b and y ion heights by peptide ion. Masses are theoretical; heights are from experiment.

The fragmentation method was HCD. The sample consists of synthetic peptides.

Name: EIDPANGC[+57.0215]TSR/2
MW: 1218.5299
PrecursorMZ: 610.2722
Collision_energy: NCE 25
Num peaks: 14
175.119 2 y1
243.134 13 b2
262.151 2 y2
358.161 8 b3
363.199 6 y3
431.695 100 y8++
489.209 37 y9++
523.229 7 y4
526.251 2 b5
580.251 27 y5
694.294 28 y6
765.331 11 y7
862.384 79 y8
977.411 42 y9

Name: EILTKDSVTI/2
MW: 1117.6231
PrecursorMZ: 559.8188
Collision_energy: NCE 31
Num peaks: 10
132.102 58 y1
233.150 100 y2
243.134 44 b2
356.218 7 b3
662.372 21 y6
700.388 5 b6
763.420 42 y7
787.420 7 b7
876.504 53 y8
886.488 12 b8

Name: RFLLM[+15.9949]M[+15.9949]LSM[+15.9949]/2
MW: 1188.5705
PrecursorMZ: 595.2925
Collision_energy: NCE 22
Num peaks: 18
166.053 63 y1
253.085 84 y2
304.177 6 b2
339.194 2 b5++
366.169 12 y3
412.712 23 b6++
417.261 16 b3
469.254 11 b7++
512.770 31 b8++
513.205 13 y4
530.345 27 b4
660.240 19 y5
677.380 21 b5
773.324 13 y6
824.416 22 b6
886.408 5 y7
937.500 100 b7
1024.532 76 b8

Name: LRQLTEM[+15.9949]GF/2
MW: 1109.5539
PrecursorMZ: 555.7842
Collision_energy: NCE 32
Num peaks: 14
166.086 85 y1
223.108 48 y2
270.192 15 b2
306.695 3 b5++
370.143 27 y3
371.216 4 b6++
398.251 15 b3
444.734 3 b7++
499.186 1 y4
511.335 47 b4
600.233 3 y5
612.383 40 b5
741.425 100 b6
888.461 40 b7

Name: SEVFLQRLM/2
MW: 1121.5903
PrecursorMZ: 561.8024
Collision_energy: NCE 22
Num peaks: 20
150.058 21 y1
217.082 76 b2
263.142 10 y2
316.150 54 b3
330.697 2 y5++
404.231 4 y6++
419.243 20 y3
430.735 31 b7++
453.765 33 y7++
463.219 19 b4
487.277 13 b8++
518.286 1 y8++
547.302 48 y4
576.303 14 b5
660.386 53 y5
704.361 4 b6
807.455 100 y6
860.462 18 b7
906.523 46 y7
973.547 21 b8

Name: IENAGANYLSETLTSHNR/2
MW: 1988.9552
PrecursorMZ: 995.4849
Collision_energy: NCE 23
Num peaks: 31
175.119 13 y1
243.134 11 b2
289.162 22 y2
357.177 19 b3
426.221 24 y3
428.214 20 b4
485.235 7 b5
513.253 44 y4
556.273 17 b6
614.300 41 y5
670.315 15 b7
727.385 24 y6
753.371 6 y13++
781.882 33 y14++
817.400 37 y15++
828.432 37 y7
833.379 22 b8
874.422 100 y16++
938.943 19 y17++
946.463 20 b9
957.475 26 y8
1033.495 6 b10
1044.507 94 y9
1157.591 61 y10
1263.585 7 b12
1320.654 33 y11
1376.669 11 b13
1434.697 41 y12
1505.734 13 y13
1562.756 31 y14
1633.793 6 y15

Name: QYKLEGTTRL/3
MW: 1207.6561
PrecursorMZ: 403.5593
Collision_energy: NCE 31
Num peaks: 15
132.102 3 y1
245.653 5 y4++
288.203 14 y2
292.129 1 b2
360.190 19 b6++
389.251 61 y3
459.274 11 y8++
490.298 28 y4
533.308 1 b4
539.288 3 b9++
540.806 5 y9++
547.320 100 y5
676.362 36 y6
789.446 20 y7
917.541 1 y8

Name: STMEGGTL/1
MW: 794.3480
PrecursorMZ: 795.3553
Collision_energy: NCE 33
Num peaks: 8
189.087 100 b2
233.150 67 y2
320.127 96 b3
449.170 81 b4
476.235 41 y5
506.192 30 b5
607.276 37 y6
664.261 37 b7

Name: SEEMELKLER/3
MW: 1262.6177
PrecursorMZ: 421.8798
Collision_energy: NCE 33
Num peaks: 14
175.119 44 y1
217.082 43 b2
273.174 12 y4++
304.162 30 y2
329.716 24 y5++
346.124 7 b3
394.237 12 y6++
417.246 100 y3
459.758 45 y7++
524.279 25 y8++
545.341 96 y4
588.800 9 y9++
658.425 72 y5
787.467 62 y6

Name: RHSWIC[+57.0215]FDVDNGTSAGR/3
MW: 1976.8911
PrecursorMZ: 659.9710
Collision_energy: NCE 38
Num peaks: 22
175.119 29 y1
232.140 11 y2
284.143 26 b4++
294.167 23 b2
303.178 11 y3
340.685 11 b5++
381.199 26 b3
390.210 33 y4
420.700 23 b6++
491.257 23 y5
548.279 61 y6
551.748 15 b8++
567.279 100 b4
662.322 94 y7
680.363 97 b5
777.349 86 y8
840.393 23 b6
876.417 37 y9
991.444 27 y10
1102.489 56 b8
1138.512 13 y11
1298.543 7 y12

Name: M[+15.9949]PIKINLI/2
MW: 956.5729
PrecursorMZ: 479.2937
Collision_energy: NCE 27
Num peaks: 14
132.102 100 y1
245.095 17 b2
245.186 42 y2
357.204 5 b6++
358.180 27 b3
359.229 17 y3
405.776 14 y7++
413.746 39 b7++
486.274 9 b4
599.359 14 b5
600.408 27 y5
713.492 12 y6
810.545 43 y7
826.486 49 b7